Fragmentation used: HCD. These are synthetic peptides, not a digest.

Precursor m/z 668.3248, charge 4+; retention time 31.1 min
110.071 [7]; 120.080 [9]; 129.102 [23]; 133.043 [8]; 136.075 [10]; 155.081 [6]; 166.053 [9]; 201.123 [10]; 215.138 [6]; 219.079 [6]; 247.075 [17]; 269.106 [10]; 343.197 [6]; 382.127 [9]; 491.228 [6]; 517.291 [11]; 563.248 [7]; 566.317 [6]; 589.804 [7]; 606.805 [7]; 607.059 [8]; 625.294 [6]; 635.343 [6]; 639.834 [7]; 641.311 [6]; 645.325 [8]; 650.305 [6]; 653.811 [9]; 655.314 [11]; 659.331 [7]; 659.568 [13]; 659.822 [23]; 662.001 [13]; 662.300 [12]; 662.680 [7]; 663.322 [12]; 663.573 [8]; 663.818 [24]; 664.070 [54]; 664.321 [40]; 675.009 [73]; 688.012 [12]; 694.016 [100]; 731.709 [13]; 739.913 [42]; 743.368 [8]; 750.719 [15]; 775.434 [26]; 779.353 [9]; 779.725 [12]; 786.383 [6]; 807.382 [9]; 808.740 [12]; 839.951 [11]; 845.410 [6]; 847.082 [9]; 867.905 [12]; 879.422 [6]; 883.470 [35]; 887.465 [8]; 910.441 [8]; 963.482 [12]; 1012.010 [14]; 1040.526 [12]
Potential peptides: {"MDSSGLGPC(+57.02)SEAPLHTSAGLSGRNLR": "99%"}
PTMs: carbamidomethylation on C9
Elemental formula: C108H180N36O39S2
Theoretical neutral mass: 2669.2650 Da
Error: +1.9 ppm
Backbone bonds with an ion: 13 of 25
Interpreted peaks: 566.317 = y11++ | 739.913 = y14++ | 775.434 = y15++ | 517.291 = y15+++ | 839.951 = y16++ | 883.470 = y17++ | 963.482 = y18++ | 1012.010 = y19++ | 675.009 = y19+++ | 1040.526 = y20++ | 694.016 = y20+++ | 731.709 = y21+++ | 750.719 = y22+++ | 779.725 = y23+++ | 808.740 = y24+++ | 606.805 = y24++++ | 847.082 = y25+++ | 247.075 = b2 | 219.079 = a2 | 663.818 = precursor-H2O++++ | 664.070 = precursor-NH3++++ | 155.081 = int. GP | 201.123 = int. LS | 110.071 = immonium H | 133.043 = immonium C(cam) | 607.059 = y24++++ M+1 | 664.321 = precursor-NH3++++ M+1